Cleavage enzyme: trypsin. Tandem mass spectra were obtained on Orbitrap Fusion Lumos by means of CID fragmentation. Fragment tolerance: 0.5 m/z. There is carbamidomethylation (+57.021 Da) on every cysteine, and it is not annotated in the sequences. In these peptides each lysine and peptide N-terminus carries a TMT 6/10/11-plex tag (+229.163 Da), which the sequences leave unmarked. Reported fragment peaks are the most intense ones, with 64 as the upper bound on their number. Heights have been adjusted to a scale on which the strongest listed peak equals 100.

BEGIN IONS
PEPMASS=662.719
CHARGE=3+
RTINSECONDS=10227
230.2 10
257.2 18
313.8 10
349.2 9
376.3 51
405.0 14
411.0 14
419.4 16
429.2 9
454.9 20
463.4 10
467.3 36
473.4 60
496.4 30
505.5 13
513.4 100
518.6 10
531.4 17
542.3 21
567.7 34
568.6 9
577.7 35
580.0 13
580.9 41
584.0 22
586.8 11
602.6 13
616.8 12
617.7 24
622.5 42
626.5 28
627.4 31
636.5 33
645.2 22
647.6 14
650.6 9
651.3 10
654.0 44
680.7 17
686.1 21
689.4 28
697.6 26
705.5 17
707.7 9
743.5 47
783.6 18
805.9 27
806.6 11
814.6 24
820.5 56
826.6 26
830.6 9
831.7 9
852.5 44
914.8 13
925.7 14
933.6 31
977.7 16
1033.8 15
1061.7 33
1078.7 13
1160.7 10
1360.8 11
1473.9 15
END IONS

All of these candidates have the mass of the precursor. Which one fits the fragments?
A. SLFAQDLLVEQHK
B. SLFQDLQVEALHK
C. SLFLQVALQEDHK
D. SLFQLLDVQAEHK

The answer is B.

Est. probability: 99%
Peak labels:
257.2: y2²⁺
313.8: y3²⁺
376.3: y1
411.0: b5²⁺
463.4: y6²⁺
467.3: b6²⁺
496.4: y2-NH3
513.4: y2
518.6: y7-H2O²⁺
531.4: b7²⁺
580.9: b8²⁺
584.0: y8²⁺
626.5: y3
636.5: b9-H2O²⁺
697.6: y4
705.5: b4 or y10²⁺
805.9: b12²⁺
820.5: b5
826.6: y5
925.7: y6
933.6: b6
1061.7: b7
1160.7: b8
1360.8: b10
1473.9: b11